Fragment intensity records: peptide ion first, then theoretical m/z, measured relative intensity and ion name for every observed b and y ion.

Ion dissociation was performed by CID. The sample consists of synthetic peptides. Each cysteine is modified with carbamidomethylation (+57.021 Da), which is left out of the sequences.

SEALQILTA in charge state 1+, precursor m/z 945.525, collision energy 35
288.119 3 b3
304.187 1 y3
401.203 5 b4
417.271 1 y4
529.262 10 b5
545.329 4 y5
642.346 54 b6
658.413 2 y6
729.451 2 y7
755.430 81 b7
856.477 100 b8
858.493 1 y8

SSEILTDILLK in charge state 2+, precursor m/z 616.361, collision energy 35
175.071 1 b2
260.197 17 y2
301.200 1 y5(2+)
304.114 20 b3
373.281 15 y3
408.265 1 y7(2+)
417.198 34 b4
486.365 10 y4
529.329 13 y9(2+)
530.282 43 b5
572.845 4 y10(2+)
601.392 37 y5
631.330 11 b6
702.440 91 y6
746.357 7 b7
815.524 100 y7
859.441 13 b8
928.608 35 y8
972.525 29 b9
1057.650 12 y9
1085.609 24 b10
1144.682 1 y10

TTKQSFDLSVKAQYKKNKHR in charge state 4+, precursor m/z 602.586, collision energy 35
175.119 7 y1
185.443 1 y4(3+)
203.103 4 b2
228.142 1 y5(3+)
230.132 2 b4(2+)
277.662 1 y4(2+)
312.178 13 y2
331.198 2 b3
341.709 18 y5(2+)
347.182 1 b6(2+)
391.560 5 y9(3+)
404.695 2 b7(2+)
405.756 3 y6(2+)
412.559 1 b11(3+)
434.258 12 y10(3+)
436.238 3 b12(3+)
440.273 9 y3
459.256 10 b4
461.237 7 b8(2+)
467.281 14 y11(3+)
478.924 3 b13(3+)
487.288 9 y7(2+)
496.292 29 y12(3+)
504.753 6 b9(2+)
533.279 3 b14(3+)
546.288 15 b5
551.317 10 y8(2+)
554.288 42 b10(2+)
554.316 42 y4
572.329 14 y14(3+)
575.977 11 b15(3+)
586.836 76 y9(2+)
618.335 8 b11(2+)
618.676 8 b16(3+)
621.351 6 y15(3+)
650.883 100 y10(2+)
653.854 1 b12(2+)
656.690 5 b17(3+)
682.411 32 y5
693.048 65 y17(3+)
693.357 65 b6
699.388 19 b18(3+)
700.418 52 y11(2+)
735.747 85 y18(3+)
743.934 63 y12(2+)
745.074 30 b19(3+)
769.429 10 y19(3+)
799.415 12 b14(2+)
800.476 22 y13(2+)
808.384 47 b7
810.506 11 y6
857.989 20 y14(2+)
863.462 14 b15(2+)
921.468 4 b8
927.510 2 b16(2+)
931.523 12 y15(2+)
973.569 3 y7
975.039 8 y16(2+)
984.531 1 b17(2+)
1008.500 4 b9
1039.069 11 y17(2+)
1048.579 1 b18(2+)
1101.628 1 y8
1107.568 4 b10
1172.665 1 y9
1235.663 1 b11
1399.828 1 y11
1434.759 1 b13

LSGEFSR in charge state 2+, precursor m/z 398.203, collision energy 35
175.119 1 y1
201.123 33 b2
258.145 1 b3
262.151 4 y2
269.635 1 y4(2+)
298.145 1 y5(2+)
341.661 2 y6(2+)
387.187 8 b4
409.219 17 y3
534.256 1 b5
538.262 5 y4
595.283 100 y5
621.288 1 b6
682.315 34 y6

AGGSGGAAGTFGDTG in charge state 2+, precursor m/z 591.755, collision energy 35
177.087 8 y2
186.087 2 b3
273.119 5 b4
292.114 6 y3
330.141 4 b5
349.135 11 y4
387.162 5 b6
458.199 30 b7
496.204 60 y5
529.237 72 b8
586.258 1 b9
597.251 4 y6
654.273 100 y7
687.306 44 b10
725.310 60 y8
796.347 8 y9
834.374 43 b11
853.369 8 y10
891.396 17 b12
910.390 10 y11
997.422 4 y12
1006.422 49 b13
1054.444 2 y13

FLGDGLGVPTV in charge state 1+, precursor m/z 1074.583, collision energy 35
316.187 2 y3
318.181 1 b3
415.255 1 y4
433.208 7 b4
472.277 3 y5
490.230 1 b5
585.361 4 y6
603.314 4 b6
642.382 9 y7
660.335 5 b7
757.409 1 y8
759.404 100 b8
814.430 2 y9
856.456 1 b9
927.515 1 y10
957.504 5 b10